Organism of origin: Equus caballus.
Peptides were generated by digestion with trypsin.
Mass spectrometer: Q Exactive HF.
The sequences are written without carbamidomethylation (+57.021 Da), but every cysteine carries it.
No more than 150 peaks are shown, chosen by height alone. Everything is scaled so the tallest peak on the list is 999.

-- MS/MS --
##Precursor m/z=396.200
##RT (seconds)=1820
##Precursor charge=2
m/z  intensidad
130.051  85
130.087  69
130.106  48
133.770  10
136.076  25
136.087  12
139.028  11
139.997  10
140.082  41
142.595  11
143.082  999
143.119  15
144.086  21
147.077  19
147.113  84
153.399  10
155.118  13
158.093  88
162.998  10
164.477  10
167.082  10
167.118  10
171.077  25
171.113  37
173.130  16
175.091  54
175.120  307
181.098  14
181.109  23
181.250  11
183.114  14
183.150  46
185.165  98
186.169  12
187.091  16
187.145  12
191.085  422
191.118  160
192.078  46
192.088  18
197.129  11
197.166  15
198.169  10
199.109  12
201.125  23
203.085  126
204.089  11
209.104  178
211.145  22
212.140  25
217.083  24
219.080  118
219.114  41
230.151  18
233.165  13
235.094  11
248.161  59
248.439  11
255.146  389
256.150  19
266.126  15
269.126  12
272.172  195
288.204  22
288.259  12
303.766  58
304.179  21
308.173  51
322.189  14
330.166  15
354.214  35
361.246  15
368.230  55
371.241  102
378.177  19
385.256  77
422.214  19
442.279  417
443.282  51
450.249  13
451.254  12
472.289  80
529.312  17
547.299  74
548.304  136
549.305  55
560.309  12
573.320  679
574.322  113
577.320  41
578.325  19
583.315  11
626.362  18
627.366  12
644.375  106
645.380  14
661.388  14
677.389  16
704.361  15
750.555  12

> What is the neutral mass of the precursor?
The calculation (m/z − 1.00728) × 2 returns 790.385 Da.

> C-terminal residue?
Arginine, i.e. R.

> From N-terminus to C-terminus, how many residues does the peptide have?
7 residues.

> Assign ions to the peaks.
143.12 internal AV-CO
158.09 y1-NH3
171.11 internal AV
175.09 internal MA-CO
175.12 y1
191.09 a2
192.09 a2+i
197.13 internal VP
203.09 internal MA
204.09 internal MA+i
219.08 b2
255.15 y2-NH3
256.15 y2-NH3+i
272.17 y2
354.21 y3-NH3
371.24 y3
442.28 y4
443.28 y4+i
573.32 y5
574.32 y5+i
704.36 y6

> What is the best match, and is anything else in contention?
SMMAVPR (99%)

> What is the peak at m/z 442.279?
The annotation at m/z 442.279 is y4, which stands for the last 4 residues (AVPR), charge 1+.

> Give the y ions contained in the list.
y1, y2, y3, y4, y5 and y6.